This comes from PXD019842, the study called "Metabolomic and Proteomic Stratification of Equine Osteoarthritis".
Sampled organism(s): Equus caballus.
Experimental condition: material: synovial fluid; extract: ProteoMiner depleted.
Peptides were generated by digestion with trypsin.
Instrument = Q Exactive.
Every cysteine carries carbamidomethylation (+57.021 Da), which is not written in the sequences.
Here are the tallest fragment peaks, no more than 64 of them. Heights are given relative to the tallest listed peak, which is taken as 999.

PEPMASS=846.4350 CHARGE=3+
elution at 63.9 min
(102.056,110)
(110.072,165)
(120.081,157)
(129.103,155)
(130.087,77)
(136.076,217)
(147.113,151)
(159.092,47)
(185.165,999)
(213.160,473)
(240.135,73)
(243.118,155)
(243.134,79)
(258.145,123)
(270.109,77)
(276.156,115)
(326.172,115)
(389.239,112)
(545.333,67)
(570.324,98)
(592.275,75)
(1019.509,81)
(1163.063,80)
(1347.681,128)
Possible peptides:
- VIASEPLDEHVFYVETYGVIEK	90%
Chemical formula: C118H177N25O37; Theoretical neutral mass: 2536.2737 Da; Protein match: Matrilin-3 (MATN3, A0A9L0SUF5); Residues: 235-256; Residues whose order the peaks leave open: V1-I2, A3-E5, P6-V11, F12-Y17, G18-V19
Ion assignments:
  102.056 imm. E
  110.072 imm. H
  120.081 imm. F
  129.103 y1-H2O
  130.087 y1-NH3
  136.076 imm. Y
  147.113 y1
  185.165 a2
  213.160 b2
  243.134 IE internal
  258.145 y2-H2O
  276.156 y2
  326.172 PLD internal
  389.239 y3
  545.333 y5
  592.275 PLDEH internal
  1019.509 y17²⁺
  1163.063 y20²⁺
  1347.681 y11